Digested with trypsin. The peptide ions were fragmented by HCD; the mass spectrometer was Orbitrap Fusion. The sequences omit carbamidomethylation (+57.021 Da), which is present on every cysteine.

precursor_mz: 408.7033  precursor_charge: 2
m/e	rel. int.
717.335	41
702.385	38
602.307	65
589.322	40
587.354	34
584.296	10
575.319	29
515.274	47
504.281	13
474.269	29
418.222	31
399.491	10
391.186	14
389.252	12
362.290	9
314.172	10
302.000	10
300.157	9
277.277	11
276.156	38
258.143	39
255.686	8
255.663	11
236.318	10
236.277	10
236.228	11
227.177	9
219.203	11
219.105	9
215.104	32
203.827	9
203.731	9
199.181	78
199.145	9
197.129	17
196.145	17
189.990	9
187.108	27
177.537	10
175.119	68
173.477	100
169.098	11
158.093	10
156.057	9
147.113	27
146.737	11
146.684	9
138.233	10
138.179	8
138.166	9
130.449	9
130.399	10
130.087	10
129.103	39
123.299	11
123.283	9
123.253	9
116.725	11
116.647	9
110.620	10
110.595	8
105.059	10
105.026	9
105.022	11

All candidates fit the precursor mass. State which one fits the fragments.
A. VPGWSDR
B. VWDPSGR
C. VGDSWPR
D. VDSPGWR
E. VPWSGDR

D

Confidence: 99%
Marked peaks:
ion	m/z
y1	175.119
y3	418.222
y4	515.274
y4++	258.143
y5	602.307
y6	717.335
b2	215.104
y1-NH3	158.093
y5-H2O	584.296
a2	187.108